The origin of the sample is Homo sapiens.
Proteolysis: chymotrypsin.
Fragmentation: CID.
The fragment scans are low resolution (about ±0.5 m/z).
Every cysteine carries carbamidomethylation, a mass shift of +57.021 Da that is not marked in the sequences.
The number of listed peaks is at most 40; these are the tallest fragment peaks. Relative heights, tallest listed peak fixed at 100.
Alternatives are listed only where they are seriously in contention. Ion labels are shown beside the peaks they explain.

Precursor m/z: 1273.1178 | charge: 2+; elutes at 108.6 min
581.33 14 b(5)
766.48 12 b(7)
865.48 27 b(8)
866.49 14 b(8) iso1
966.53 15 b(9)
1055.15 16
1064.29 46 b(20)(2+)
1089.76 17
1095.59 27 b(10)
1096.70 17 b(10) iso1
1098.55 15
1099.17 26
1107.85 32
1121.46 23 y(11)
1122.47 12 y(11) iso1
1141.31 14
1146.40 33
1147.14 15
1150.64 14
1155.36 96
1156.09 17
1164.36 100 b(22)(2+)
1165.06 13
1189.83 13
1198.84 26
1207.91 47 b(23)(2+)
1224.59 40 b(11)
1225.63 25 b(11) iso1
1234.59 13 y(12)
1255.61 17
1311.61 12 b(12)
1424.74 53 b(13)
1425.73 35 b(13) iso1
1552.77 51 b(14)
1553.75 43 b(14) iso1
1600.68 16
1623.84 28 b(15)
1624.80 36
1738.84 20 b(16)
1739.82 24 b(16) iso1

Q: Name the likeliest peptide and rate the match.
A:
  VRLPDGQVTEESLQADSDADSISL [99%]

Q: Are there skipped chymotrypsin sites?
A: 1, namely after L13.